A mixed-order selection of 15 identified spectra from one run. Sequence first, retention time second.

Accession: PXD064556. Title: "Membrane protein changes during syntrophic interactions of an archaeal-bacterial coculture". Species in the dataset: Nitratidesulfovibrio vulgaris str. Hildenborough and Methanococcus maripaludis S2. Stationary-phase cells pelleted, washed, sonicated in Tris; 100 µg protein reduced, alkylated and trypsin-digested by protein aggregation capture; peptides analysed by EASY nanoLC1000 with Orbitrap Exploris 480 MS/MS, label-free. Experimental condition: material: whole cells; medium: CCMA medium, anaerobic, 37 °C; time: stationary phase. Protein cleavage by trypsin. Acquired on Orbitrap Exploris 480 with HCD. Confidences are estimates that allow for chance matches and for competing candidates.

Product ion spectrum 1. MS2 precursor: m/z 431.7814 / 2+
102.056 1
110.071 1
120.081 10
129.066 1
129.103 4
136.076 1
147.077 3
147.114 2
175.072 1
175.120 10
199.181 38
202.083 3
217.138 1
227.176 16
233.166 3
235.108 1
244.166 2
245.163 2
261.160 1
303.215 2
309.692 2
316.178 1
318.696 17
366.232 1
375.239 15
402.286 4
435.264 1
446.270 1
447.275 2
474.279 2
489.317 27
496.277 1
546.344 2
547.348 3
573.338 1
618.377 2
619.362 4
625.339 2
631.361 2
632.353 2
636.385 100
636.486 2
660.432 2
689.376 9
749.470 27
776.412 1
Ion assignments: y1 +R = 175.120, y2 +K = 303.215, y3 +V = 402.286, y4 +S = 489.317, y4 2+ = 245.163, y5 +F = 636.385, y5 2+ = 318.696, y6 +L = 749.470, y6 2+ = 375.239, b2 +IL = 227.176, y5-H2O = 618.377, y5-NH3 = 619.362, y5-H2O 2+ = 309.692, y6-H2O 2+ = 366.232, a2 = 199.181, int. LF-CO = 233.166, int. FS = 235.108, int. LF = 261.160, immonium F = 120.081
Proposed sequence: ILFSVKR (99%)
Elution time: 18.5 minutes

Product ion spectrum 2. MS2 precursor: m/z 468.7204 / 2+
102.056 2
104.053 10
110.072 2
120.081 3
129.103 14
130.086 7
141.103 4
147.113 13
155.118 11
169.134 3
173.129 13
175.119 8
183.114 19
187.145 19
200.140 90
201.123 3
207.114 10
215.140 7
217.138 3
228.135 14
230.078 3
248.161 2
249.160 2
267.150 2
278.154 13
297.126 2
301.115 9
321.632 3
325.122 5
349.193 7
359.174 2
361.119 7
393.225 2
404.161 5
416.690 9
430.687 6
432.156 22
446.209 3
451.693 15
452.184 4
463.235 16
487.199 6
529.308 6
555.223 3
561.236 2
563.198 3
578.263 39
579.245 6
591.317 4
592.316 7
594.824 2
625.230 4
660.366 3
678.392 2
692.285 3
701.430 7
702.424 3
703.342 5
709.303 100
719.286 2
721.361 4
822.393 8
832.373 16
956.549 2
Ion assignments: y1 +K = 147.113, y2 +M = 278.154, y3 +A = 349.193, y4 +N = 463.235, y5 +D = 578.263, y6 +M = 709.303, y7 +L = 822.393, b2 +NL = 228.135, b3 +M = 359.174, y1-H2O = 129.103, y1-NH3 = 130.086, y4-NH3 = 446.209, y5-NH3 = 561.236, a2 = 200.140, int. DN = 230.078, int. DNA = 301.115, int. MDN = 361.119, int. MDNA = 432.156, immonium M = 104.053
Proposed sequence: NLMDNAMK (99%)
Elution time: 19.0 minutes

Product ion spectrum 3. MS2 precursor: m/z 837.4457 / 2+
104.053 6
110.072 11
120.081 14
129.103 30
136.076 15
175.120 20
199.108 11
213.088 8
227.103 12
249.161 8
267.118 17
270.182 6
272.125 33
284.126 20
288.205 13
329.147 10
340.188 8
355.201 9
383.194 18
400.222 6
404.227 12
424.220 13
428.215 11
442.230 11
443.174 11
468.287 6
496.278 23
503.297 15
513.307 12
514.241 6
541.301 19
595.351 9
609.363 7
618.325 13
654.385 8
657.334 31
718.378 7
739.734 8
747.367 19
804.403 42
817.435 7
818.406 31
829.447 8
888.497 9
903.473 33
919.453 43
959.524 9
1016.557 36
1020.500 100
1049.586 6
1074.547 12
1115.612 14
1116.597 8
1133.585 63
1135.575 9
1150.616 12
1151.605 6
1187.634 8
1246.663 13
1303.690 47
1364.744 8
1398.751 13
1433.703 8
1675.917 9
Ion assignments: y1 +R = 175.120, y3 +TQ = 404.227, y4 +V = 503.297, y5 +D = 618.325, y6 +E = 747.367, y7 +A = 818.406, y8 +T = 919.453, y9 +T = 1020.500, y10 +L = 1133.585, y11 +L = 1246.663, y12 +G = 1303.690, b3 +GDV = 272.125, b5 +VG = 428.215, b6 +L = 541.301, b7 +L = 654.385, a5 = 400.222, a6 = 513.307, int. VGL = 270.182
Proposed sequence: GDVVGLLTTAEDVTQR (99%)
Elution time: 37.0 minutes

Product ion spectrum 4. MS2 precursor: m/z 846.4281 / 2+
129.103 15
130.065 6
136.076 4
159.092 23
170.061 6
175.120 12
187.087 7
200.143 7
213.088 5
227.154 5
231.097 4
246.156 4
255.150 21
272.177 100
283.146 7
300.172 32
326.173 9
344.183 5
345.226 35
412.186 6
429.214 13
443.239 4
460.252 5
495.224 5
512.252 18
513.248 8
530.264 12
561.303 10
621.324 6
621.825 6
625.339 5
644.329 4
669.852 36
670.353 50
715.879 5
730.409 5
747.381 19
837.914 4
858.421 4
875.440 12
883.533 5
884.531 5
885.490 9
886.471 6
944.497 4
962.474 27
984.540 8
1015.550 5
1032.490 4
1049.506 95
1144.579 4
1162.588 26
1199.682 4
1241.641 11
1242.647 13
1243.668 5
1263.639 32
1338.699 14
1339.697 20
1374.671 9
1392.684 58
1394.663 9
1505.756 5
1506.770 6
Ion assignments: y1 +R = 175.120, y3 +GI = 345.226, y4 +D = 460.252, y5 +T = 561.303, y6 +W = 747.381, y7 +Q = 875.440, y8 +S = 962.474, y9 +S = 1049.506, y10 +I = 1162.588, y11 +T = 1263.639, y12 +E = 1392.684, y13 +I = 1505.756, b2 +WI = 300.172, b3 +E = 429.214, b4 +T = 530.264, y7-NH3 = 858.421, y10-H2O = 1144.579, y12-H2O = 1374.671, b4-H2O = 512.252, b5-H2O = 625.339, a2 = 272.177, parent-NH3 2+ = 837.914, int. ET-H2O = 213.088, int. ET = 231.097, int. IET-H2O = 326.173, int. IET = 344.183, immonium W = 159.092, y13 13C = 1506.770
Proposed sequence: WIETISSQWTDGIR (99%)
Likely co-fragmented peptide: IQKGDETLVLTPPEAVDLELEAR (3+, m/z 846.13): y2 = 246.156, y6 = 730.409, b9 = 984.540, y9 = 1015.550, y11 = 1241.641, y12 = 1338.699
Elution time: 36.1 minutes

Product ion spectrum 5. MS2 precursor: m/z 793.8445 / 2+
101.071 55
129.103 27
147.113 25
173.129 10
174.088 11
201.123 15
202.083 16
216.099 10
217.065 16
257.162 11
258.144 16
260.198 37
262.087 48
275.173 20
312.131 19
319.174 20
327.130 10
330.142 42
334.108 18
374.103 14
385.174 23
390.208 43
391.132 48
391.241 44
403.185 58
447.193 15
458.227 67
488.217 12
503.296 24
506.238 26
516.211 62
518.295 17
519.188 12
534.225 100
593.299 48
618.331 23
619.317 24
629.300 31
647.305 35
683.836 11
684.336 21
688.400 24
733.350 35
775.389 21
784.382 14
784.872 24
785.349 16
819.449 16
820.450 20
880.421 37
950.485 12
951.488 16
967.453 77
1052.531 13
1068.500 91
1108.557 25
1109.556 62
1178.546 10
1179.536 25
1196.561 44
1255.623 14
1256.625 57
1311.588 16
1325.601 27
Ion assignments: y3 +SGR = 319.174, y4 +A = 390.208, y5 +I = 503.296, y7 +DD = 733.350, y8 +F = 880.421, y9 +S = 967.453, y10 +T = 1068.500, y11 +Q = 1196.561, y12 +E = 1325.601, b2 +M(ox)N = 262.087, b3 +E = 391.132, b4 +Q = 519.188, y11-H2O = 1178.546, y11-NH3 = 1179.536, b3-CH4SO = 327.130, b3-NH3 = 374.103, int. ASG = 216.099, immonium Q = 101.071
Proposed sequence: M(ox)NEQTSFDDIASGR (99%)
Likely co-fragmented peptide: NSQFGTMMGLKDQK (2+, m/z 792.88): y1 = 147.113, b2 = 202.083, y2 = 275.173, b3 = 330.142, y4 = 518.295, y6 = 688.400, y8 = 950.485, y10 = 1108.557, y11 = 1255.623
Elution time: 22.6 minutes

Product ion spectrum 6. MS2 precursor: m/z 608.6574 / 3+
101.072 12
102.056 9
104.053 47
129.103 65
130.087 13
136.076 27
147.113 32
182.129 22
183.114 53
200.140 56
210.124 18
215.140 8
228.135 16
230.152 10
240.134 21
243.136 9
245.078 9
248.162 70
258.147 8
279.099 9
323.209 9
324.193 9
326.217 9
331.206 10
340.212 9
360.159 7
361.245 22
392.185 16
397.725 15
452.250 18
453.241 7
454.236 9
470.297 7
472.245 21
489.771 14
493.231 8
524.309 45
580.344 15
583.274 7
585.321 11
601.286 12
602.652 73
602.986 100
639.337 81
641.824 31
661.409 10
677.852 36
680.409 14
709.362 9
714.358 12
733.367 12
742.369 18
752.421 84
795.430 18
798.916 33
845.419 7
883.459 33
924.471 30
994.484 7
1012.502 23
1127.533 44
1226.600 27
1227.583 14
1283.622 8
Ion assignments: y1 +K = 147.113, y2 +T = 248.162, y3 +I = 361.245, y4 +Y = 524.309, y5 +D = 639.337, y6 +L = 752.421, y7 +M = 883.459, y8 +E = 1012.502, y9 +D = 1127.533, y10 +V = 1226.600, y11 2+ +K = 677.852, y12 2+ +E = 742.369, y13 2+ +I = 798.916, b2 +QV = 228.135, y1-H2O = 129.103, y1-NH3 = 130.087, y2-H2O = 230.152, y12-H2O 2+ = 733.367, b2-H2O = 210.124, b3-H2O = 323.209, b3-NH3 = 324.193, b4-H2O = 452.250, b5-H2O = 580.344, b6-H2O 2+ = 340.212, b7-NH3 = 795.430, b7-H2O 2+ = 397.725, b8-NH3 = 924.471, b11-NH3 = 1283.622, b11-H2O 2+ = 641.824, a1 = 101.072, a2 = 200.140, parent-H2O 3+ = 602.652, int. IT = 215.140, int. EK-H2O = 240.134, int. IE = 243.136, int. DE = 245.078, int. EK = 258.147, int. DY = 279.099, int. MLD = 360.159, int. LDY = 392.185, int. VIEK = 470.297, int. EKVD = 472.245, int. DYIT = 493.231, immonium E = 102.056, immonium M = 104.053, immonium Y = 136.076, parent-H2O 3+ 13C = 602.986
Proposed sequence: QVIEKVDEMLDYITK (99%)
Elution time: 39.6 minutes

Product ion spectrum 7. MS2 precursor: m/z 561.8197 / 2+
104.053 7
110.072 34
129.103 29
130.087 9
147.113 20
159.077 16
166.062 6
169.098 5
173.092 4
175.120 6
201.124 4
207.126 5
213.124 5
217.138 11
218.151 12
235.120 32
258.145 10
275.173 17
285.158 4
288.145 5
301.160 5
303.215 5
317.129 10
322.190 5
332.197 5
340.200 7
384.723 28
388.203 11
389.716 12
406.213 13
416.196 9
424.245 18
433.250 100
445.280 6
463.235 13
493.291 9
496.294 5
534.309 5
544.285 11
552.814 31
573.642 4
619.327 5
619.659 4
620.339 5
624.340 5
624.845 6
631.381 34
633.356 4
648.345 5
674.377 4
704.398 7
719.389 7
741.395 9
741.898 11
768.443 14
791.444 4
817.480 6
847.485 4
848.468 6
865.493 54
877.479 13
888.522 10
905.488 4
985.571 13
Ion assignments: y1 +K = 147.113, y2 +A = 218.151, y3 +N = 332.197, y4 +L = 445.280, y6 +SV = 631.381, y7 +H = 768.443, y7 2+ = 384.723, y8 +P = 865.493, y8 2+ = 433.250, b2 +TG = 159.077, b3 +V = 258.145, b8 = 791.444, b9 +N = 905.488, y1-H2O = 129.103, y1-NH3 = 130.087, y2-NH3 = 201.124, y8-H2O = 847.485, y8-NH3 = 848.468, y8-H2O 2+ = 424.245, parent-H2O 2+ = 552.814, int. PH-CO = 207.126, int. PH = 235.120, int. PHSVL = 534.309, int. PHSVLN = 648.345, immonium H = 110.072
Proposed sequence: TGVPHSVLNAK (99%)
Elution time: 12.7 minutes

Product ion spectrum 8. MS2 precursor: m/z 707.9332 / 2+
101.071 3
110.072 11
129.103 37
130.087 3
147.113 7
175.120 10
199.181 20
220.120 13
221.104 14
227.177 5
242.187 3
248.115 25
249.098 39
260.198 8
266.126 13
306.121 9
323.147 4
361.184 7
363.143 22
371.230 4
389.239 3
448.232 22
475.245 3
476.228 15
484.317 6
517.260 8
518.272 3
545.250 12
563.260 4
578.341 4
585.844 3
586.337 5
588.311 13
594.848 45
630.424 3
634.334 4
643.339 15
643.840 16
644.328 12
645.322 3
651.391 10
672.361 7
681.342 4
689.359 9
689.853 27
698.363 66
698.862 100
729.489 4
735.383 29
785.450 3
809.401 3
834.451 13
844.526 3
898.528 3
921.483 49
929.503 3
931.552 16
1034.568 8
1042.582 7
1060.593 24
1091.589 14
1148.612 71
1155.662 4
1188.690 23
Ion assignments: y1 +K = 147.113, y2 +L = 260.198, y3 +E = 389.239, y5 +IK = 630.424, y6 +V = 729.489, y7 +D = 844.526, y8 +S = 931.552, y9 +E = 1060.593, y10 +K = 1188.690, y10 2+ = 594.848, y11 2+ +I = 651.391, b2 +LI = 227.177, b4 +KE = 484.317, b7 +SDV = 785.450, b8 +I = 898.528, b10 +KE = 1155.662, b10 2+ = 578.341, y1-H2O = 129.103, y1-NH3 = 130.087, y2-H2O = 242.187, y3-H2O = 371.230, y9-H2O = 1042.582, y10-H2O 2+ = 585.844, y10-NH3 2+ = 586.337, a2 = 199.181
Proposed sequence: LIKESDVIKELK (99%)
Elution time: 23.7 minutes

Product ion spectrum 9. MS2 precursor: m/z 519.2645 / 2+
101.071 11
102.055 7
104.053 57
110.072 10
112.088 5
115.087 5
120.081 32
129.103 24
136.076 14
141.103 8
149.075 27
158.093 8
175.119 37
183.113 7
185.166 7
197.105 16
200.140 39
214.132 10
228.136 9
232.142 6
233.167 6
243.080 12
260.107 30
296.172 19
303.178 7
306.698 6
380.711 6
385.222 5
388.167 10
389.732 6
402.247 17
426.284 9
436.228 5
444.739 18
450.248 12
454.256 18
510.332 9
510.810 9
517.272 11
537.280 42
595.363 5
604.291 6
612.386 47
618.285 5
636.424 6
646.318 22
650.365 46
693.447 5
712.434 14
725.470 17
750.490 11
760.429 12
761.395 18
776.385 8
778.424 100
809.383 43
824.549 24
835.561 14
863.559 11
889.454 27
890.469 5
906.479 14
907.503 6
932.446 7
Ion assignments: y1 +R = 175.119, y2 +Q = 303.178, y3 +F = 450.248, y4 +S = 537.280, y5 +L = 650.365, y6 +Q = 778.424, y7 +Q = 906.479, b2 +MQ = 260.107, b3 +Q = 388.167, y1-NH3 = 158.093, y6-NH3 = 761.395, y6-H2O 2+ = 380.711, y7-NH3 = 889.454, y7-H2O 2+ = 444.739, b2-NH3 = 243.080, immonium Q = 101.071, immonium M = 104.053, immonium R-NH3 = 112.088, immonium F = 120.081
Proposed sequence: MQQLSFQR (99%)
Likely co-fragmented peptide: GRVLPIGGLR (2+, m/z 519.34): b2 = 214.132, y4 = 402.247, b4 = 426.284, y6 = 612.386, b6 = 636.424, b7 = 693.447, y7 = 725.470
Elution time: 20.7 minutes

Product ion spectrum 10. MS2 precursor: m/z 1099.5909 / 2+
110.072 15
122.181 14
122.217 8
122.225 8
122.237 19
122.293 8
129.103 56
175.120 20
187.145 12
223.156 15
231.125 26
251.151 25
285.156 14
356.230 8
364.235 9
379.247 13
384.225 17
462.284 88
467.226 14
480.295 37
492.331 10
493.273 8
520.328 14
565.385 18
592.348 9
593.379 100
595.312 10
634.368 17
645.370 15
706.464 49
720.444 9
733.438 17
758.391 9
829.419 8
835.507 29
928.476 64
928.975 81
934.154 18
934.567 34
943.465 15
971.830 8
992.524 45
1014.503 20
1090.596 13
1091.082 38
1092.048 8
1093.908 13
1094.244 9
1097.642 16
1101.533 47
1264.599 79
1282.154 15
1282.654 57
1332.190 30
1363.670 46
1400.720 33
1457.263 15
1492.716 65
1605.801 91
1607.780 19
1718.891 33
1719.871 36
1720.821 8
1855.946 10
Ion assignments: y1 +R = 175.120, y3 +YE = 467.226, y5 +YK = 758.391, y6 +A = 829.419, y7 +N = 943.465, y8 +A = 1014.503, y9 +S = 1101.533, y10 +Y = 1264.599, y11 +V = 1363.670, y12 +E = 1492.716, y13 +I = 1605.801, y14 +I = 1718.891, y15 +H = 1855.946, y15 2+ = 928.476, y16 2+ +K = 992.524, b4 = 480.295, b5 +I = 593.379, b6 +I = 706.464, b7 +E = 835.507, b8 +V = 934.567, b9 +Y = 1097.642, b4-H2O = 462.284, a2 = 187.145, a5 = 565.385, parent-H2O 2+ = 1090.596, parent-NH3 2+ = 1091.082, int. HI-CO = 223.156, int. HI = 251.151, int. HII = 364.235, int. IKH = 379.247, int. IKHI = 492.331, immonium H = 110.072, y15 2+ 13C = 928.975
Proposed sequence: TIKHIIEVYSANAYKYER (99%)
Elution time: 27.4 minutes

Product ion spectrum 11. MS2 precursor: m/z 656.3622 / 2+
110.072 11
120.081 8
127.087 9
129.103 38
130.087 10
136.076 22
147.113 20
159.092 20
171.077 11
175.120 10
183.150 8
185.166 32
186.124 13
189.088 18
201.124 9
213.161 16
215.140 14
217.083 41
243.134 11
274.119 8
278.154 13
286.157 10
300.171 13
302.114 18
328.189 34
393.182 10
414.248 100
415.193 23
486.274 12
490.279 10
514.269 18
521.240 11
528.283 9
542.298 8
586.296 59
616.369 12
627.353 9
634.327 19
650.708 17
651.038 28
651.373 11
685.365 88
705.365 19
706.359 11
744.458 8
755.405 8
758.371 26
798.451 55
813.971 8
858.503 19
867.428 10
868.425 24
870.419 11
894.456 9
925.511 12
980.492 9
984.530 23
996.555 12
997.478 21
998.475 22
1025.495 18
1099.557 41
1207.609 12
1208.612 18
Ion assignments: y1 +R = 175.120, y4 +PAA = 414.248, y6 +GD = 586.296, y7 +V = 685.365, y8 +L = 798.451, y9 +W = 984.530, y10 +D = 1099.557, b2 +VL = 213.161, b3 +D = 328.189, b4 +W = 514.269, b5 +L = 627.353, y3-NH3 = 300.171, a2 = 185.166, a4 = 486.274, int. DW-CO = 274.119, int. DW = 302.114, int. LDWL = 528.283, immonium W = 159.092
Proposed sequence: VLDWLVGDPAAR (99%)
Likely co-fragmented peptide: TDLEGKNPLEYALQDMK (3+, m/z 655.66): y1 = 147.113, b2 = 217.083, y2 = 278.154, y3 = 393.182, y4 = 521.240, y5 = 634.327, y6 = 705.365, b7 = 758.371, y7 = 868.425, y10 = 1207.609
Elution time: 36.3 minutes

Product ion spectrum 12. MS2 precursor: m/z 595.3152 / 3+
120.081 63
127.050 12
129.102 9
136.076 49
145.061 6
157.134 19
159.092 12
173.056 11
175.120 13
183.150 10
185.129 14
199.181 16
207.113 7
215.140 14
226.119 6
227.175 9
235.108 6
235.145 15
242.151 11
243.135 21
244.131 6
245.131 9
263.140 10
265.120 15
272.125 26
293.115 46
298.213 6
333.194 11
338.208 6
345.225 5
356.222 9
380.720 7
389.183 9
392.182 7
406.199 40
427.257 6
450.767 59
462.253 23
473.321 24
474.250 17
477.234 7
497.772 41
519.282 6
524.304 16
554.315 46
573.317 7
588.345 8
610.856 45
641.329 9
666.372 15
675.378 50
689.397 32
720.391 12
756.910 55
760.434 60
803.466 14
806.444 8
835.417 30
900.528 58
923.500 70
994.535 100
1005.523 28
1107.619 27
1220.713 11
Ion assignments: y1 +R = 175.120, y3 +GL = 345.225, y4 +K = 473.321, y5 +D = 588.345, y6 +T = 689.397, y7 +A = 760.434, y7 2+ = 380.720, y8 +Y = 923.500, y8 2+ = 462.253, y9 +A = 994.535, y9 2+ = 497.772, y10 +I = 1107.619, y10 2+ = 554.315, y11 +L = 1220.713, y11 2+ = 610.856, y12 2+ +E = 675.378, y13 2+ +Y = 756.910, y14 2+ +V = 806.444, b2 +GD = 173.056, b3 +V = 272.125, y12-H2O 2+ = 666.372, a2 = 145.061, a3 = 244.131, int. IA-CO = 157.134, int. IA = 185.129, int. LI-CO = 199.181, int. AY-CO = 207.113, int. EL-CO = 215.140, int. LI = 227.175, int. AY = 235.108, int. VY-CO = 235.145, int. EL = 243.135, int. VY = 263.140, int. YE-CO = 265.120, int. YE = 293.115, int. LIA = 298.213, int. ELI-H2O = 338.208, int. ELI = 356.222, int. VYE = 392.182, int. YEL = 406.199, int. ELIA = 427.257, int. YELI = 519.282, immonium Y = 136.076
Proposed sequence: GDVYELIAYATDKGLR (99%)
Elution time: 40.8 minutes

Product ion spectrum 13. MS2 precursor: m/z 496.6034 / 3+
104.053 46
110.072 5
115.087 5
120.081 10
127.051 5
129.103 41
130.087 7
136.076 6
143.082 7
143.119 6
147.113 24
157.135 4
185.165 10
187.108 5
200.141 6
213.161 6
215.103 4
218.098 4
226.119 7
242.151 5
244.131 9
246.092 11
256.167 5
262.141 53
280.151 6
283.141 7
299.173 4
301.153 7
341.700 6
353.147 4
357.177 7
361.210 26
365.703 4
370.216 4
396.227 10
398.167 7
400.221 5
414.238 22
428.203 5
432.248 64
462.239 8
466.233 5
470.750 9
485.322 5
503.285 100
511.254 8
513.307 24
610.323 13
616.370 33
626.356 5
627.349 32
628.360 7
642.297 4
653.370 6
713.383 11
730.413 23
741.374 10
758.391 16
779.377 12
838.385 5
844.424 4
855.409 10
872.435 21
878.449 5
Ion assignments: y1 +K = 147.113, y2 +D = 262.141, y3 +V = 361.210, y4 +A = 432.248, y5 +A = 503.285, y6 +I = 616.370, y7 +N = 730.413, b3 +GDK = 301.153, b4 +I = 414.238, b5 +V = 513.307, b6 +N = 627.349, b7 +M = 758.391, b8 +N = 872.435, y1-H2O = 129.103, y1-NH3 = 130.087, y2-H2O = 244.131, y7-NH3 = 713.383, y8-NH3 = 844.424, b3-H2O = 283.141, b4-H2O = 396.227, b6-NH3 = 610.323, b8-NH3 = 855.409, b8-NH3 2+ = 428.203, int. AA-CO = 115.087, int. AA = 143.082, int. IV-CO = 185.165, int. VD-CO = 187.108, int. IV = 213.161, int. VD = 215.103, int. NM-CO = 218.098, int. AAV = 242.151, int. NM = 246.092, int. IAA = 256.167, int. NIA = 299.173, int. AAVD = 357.177, immonium M = 104.053
Proposed sequence: GDKIVNMNIAAVDK (99%)
Elution time: 22.5 minutes

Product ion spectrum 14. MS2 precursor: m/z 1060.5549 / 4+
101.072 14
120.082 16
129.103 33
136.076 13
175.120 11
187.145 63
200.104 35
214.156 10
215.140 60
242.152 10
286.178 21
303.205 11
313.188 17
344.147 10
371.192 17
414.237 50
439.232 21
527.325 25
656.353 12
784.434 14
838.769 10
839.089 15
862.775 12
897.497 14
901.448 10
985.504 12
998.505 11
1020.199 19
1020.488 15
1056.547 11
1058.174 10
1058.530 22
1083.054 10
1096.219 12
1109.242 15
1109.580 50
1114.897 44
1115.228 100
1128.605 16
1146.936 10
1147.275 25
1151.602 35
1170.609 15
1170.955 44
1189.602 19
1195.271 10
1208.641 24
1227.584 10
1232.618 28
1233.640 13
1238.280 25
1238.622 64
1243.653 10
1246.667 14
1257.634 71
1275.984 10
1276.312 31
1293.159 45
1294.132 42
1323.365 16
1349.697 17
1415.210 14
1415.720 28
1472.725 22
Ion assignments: y1 +R = 175.120, y3 +TY = 439.232, y7 = 901.448, y9 +VK = 1128.605, y10 +D = 1243.653, y18 2+ = 1083.054, y19 2+ +H = 1151.602, y21 2+ +PD = 1257.634, y21 3+ = 838.769, y22 2+ +A = 1293.159, y23 2+ +L = 1349.697, y24 2+ +M = 1415.210, y25 2+ +D = 1472.725, y27 3+ +DI = 1058.174, y29 3+ +GL = 1114.897, y31 3+ +QL = 1195.271, y32 3+ +E = 1238.280, y33 3+ +I = 1275.984, b2 +TL = 215.140, b3 +A = 286.178, b4 +Q = 414.237, b5 +I = 527.325, b6 +E = 656.353, b7 +Q = 784.434, b8 +L = 897.497, b22-H2O 2+ = 1170.609, a2 = 187.145, int. AQ = 200.104, int. QI-CO = 214.156, int. QI = 242.152, int. LAQ = 313.188, int. DID = 344.147, int. QIE = 371.192, immonium Q = 101.072, immonium F = 120.082, immonium Y = 136.076, y29 3+ 13C = 1115.228, y32 3+ 13C = 1238.622, y33 3+ 13C = 1276.312, y24 2+ 13C = 1415.720
Proposed sequence: TLAQIEQLGLDIDMLAPDHGLIFRGYDDVKYALDTYR (90%)
Elution time: 55.5 minutes

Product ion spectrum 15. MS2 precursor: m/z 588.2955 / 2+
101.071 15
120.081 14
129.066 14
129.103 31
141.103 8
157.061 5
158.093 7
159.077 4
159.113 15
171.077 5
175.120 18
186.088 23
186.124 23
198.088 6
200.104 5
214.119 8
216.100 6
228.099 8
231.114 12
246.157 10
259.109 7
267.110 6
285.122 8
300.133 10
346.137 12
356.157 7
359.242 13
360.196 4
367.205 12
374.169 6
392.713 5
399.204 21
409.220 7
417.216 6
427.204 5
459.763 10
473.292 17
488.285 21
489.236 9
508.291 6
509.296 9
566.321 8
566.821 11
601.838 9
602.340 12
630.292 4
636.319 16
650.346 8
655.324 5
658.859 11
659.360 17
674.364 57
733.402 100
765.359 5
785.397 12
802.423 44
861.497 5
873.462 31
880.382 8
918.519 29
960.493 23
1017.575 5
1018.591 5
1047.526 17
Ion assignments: y1 +R = 175.120, y2 +A = 246.157, y3 +L = 359.242, y4 +E = 488.285, y5 +W = 674.364, y6 +Q = 802.423, y7 +A = 873.462, y8 +S = 960.493, y9 +S = 1047.526, b2 +GA = 129.066, b3 +S = 216.100, b5 +SA = 374.169, y1-NH3 = 158.093, y6-NH3 = 785.397, y6-H2O 2+ = 392.713, b3-H2O = 198.088, b4-H2O = 285.122, b5-H2O = 356.157, a2 = 101.071
Proposed sequence: GASSAQWELAR (99%)
Elution time: 21.8 minutes